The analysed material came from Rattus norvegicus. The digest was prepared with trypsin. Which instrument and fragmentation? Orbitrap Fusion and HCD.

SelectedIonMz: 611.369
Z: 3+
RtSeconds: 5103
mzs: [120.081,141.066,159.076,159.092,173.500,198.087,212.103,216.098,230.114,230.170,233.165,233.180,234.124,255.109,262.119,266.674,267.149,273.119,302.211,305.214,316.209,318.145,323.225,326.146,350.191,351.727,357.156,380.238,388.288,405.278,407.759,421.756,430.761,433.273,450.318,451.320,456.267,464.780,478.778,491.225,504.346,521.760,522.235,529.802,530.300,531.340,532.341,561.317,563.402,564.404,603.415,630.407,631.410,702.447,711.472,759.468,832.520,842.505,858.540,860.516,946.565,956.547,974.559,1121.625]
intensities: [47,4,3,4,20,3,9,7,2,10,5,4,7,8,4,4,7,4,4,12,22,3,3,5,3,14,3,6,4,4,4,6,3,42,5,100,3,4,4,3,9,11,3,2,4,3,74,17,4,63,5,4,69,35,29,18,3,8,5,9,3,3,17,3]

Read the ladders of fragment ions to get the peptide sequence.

Precursor: m/z 611.369; charge: 3+; neutral mass: 1831.085 Da.

The y ions, taken from the C-terminus, build up from water plus a proton (19.018):
y1 451.320: +432.302 = K(+304.21)
y2 564.404: +113.084 = L/I
y3 711.472: +147.068 = F
y4 858.540: +147.068 = F
Delta (MH+ - last y): 973.55 = an unread stretch

In the b series, reading runs from the N-terminus and begins at a proton (1.007):
b1 433.273: +432.266 = Q with the terminal +304.21
b2 532.341: +99.068 = V
b3 631.410: +99.069 = V
b4 702.447: +71.037 = A
b5 759.468: +57.021 = G
b6 860.516: +101.048 = T
b7 974.559: +114.043 = N
b8 1121.625: +147.066 = F
Between the last b ion and the whole peptide (MH+ - H2O): 692.46 = an unread stretch

The matched peptide is [+304.2071]-QVVAGTNFFIK[+304.2071], calculated mass 1831.085 Da. The mass differences alone cannot distinguish L from I.

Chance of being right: 99%
Fragment ions: 451.320: y1, 532.341: b2, 631.410: b3, 564.404: y2, 120.081: imm F, 433.273: b1, 702.447: b4, 711.472: y3, 759.468: b5, 974.559: b7, 305.214: intact tag, 860.516: b6, 504.346: a2, 212.103: int AGT-H2O, 255.109: int GTN-H2O, 842.505: b6-H2O, 216.098: int TN, 234.124: int NF-CO, 603.415: a3, 858.540: y4, 262.119: int NF, 405.278: a1, 141.066: int GT-H2O, 273.119: int GTN, 1121.625: b8, 159.076: int GT, 946.565: a7, 832.520: a6, 198.087: int TN-H2O, 956.547: b7-H2O, 230.114: int AGT